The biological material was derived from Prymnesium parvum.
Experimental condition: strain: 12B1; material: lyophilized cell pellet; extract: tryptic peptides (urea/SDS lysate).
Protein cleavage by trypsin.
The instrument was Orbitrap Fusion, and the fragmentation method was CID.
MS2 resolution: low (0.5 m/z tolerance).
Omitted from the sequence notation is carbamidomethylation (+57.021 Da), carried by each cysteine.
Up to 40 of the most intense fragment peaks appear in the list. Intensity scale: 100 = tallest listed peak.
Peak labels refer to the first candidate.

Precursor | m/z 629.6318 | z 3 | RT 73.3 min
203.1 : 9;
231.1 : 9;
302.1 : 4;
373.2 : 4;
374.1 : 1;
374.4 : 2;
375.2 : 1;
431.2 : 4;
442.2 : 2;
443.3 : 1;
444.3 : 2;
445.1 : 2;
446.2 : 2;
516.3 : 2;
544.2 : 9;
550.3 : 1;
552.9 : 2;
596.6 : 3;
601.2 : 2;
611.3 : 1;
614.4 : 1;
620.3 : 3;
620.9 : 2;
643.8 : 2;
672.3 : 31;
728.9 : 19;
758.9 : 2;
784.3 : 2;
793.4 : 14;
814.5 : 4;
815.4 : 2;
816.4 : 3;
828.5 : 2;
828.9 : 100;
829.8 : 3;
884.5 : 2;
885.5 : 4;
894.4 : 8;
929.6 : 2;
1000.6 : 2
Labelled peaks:
- 203.1: a2
- 231.1: b2
- 302.1: b3
- 431.2: b4
- 516.3: a5
- 544.2: b5
- 596.6: y16³⁺
- 643.8: y11²⁺
- 672.3: y12²⁺
- 728.9: y13²⁺
- 793.4: y14²⁺
- 828.9: y15²⁺
- 885.5: y16-H2O²⁺
- 894.4: y16²⁺
Interpretation: VMAEIGCNHMGNLEIAK (high, 90%)
Molecular formula: C78H131N23O25S3
Monoisotopic mass: 1885.8849 Da
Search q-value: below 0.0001
Residues whose order the peaks leave open: C7-K17